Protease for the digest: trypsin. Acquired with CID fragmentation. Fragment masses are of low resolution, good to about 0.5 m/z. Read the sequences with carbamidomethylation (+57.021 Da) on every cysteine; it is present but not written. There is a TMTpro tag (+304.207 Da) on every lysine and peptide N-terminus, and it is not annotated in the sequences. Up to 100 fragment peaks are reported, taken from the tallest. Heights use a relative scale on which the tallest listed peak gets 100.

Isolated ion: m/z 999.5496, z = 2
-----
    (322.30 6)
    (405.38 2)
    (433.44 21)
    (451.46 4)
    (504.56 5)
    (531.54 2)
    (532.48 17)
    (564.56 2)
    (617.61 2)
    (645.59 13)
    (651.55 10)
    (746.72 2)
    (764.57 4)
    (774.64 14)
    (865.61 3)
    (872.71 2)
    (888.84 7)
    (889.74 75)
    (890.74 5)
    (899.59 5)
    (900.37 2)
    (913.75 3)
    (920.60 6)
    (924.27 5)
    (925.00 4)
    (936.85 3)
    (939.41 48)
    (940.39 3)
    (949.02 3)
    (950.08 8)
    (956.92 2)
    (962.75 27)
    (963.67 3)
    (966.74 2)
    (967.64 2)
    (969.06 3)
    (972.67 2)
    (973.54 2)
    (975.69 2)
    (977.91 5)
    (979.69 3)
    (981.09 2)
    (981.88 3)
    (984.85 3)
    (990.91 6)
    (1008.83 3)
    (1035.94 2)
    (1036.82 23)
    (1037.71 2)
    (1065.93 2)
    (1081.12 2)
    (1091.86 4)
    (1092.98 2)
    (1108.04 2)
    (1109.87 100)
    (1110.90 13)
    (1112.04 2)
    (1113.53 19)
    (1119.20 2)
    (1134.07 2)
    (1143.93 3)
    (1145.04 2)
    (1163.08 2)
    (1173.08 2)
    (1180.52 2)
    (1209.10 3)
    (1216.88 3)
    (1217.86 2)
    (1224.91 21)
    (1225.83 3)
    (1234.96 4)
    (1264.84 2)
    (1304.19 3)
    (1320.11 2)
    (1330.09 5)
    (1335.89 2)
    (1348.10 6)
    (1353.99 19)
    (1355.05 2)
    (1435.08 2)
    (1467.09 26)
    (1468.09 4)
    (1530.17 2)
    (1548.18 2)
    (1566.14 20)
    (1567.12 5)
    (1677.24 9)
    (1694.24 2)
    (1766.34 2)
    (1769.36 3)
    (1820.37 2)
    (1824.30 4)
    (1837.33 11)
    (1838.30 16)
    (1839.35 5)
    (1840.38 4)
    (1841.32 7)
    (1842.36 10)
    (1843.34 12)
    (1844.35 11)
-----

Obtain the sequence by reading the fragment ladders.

Since the precursor at m/z 999.5496 has charge 2+, its neutral mass is 1997.085 Da.

y fragments, read from the C-terminus, starting with one water and one proton (19.018):
y2 322.30: +303.28 = a gap, perhaps F + R, or M(+15.99) + R
y3 451.46: +129.16 = E
y4 564.56: +113.10 = L/I
y5 651.55: +86.99 = S
y6 764.57: +113.02 = L/I
y7 865.61: +101.04 = T
y8 962.75: +97.14 = P
y9 1109.87: +147.12 = F
y10 1224.91: +115.04 = D
y11 1353.99: +129.08 = E
y12 1467.09: +113.10 = L/I
y13 1566.14: +99.05 = V
Interval from the last y ion to the full peptide (MH+): 431.95 = Q with the terminal +304.21

b-ion ladder, read starting at the N-terminus, from a single proton (1.007):
b2 532.48: +531.47 = a gap, perhaps A + R, or L/I + N, or Q + V, after taking off the terminal +304.21
b3 645.59: +113.11 = L/I
b4 774.64: +129.05 = E
b5 889.74: +115.10 = D
b6 1036.82: +147.08 = F
b8 1234.96: +198.14 = a gap, perhaps P + T, or V + V
b9 1348.10: +113.14 = L/I
b10 1435.08: +86.98 = S
b12 1677.24: +242.16 = a gap, perhaps E + L/I, or N + Q
b13 1824.30: +147.06 = F
The gap from the last b ion to the whole peptide (MH+, less water) is 155.78, which corresponds to R

The spectrum is assigned to QVLEDFPTISLEFR, calculated mass 1997.079 Da. Telling L from I takes more than these masses.

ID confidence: confident
Peaks accounted for: 322.30 y2; 405.38 a1; 451.46 y3; 504.56 a2; 532.48 b2; 564.56 y4; 645.59 b3; 651.55 y5; 764.57 y6; 774.64 b4; 865.61 y7; 872.71 b5-17; 889.74 b5; 890.74 b5 M+1; 962.75 y8; 963.67 y8 M+1; 990.91 prec-18^2; 1008.83 a6; 1036.82 b6; 1037.71 b6 M+1; 1091.86 y9-18; 1092.98 y9-18 M+1; 1109.87 y9; 1110.90 y9 M+1; 1216.88 b8-18; 1224.91 y10; 1225.83 y10 M+1; 1234.96 b8; 1330.09 b9-18; 1348.10 b9; 1353.99 y11; 1355.05 y11 M+1; 1435.08 b10; 1467.09 y12; 1468.09 y12 M+1; 1530.17 b11-18; 1566.14 y13; 1567.12 y13 M+1; 1677.24 b12; 1824.30 b13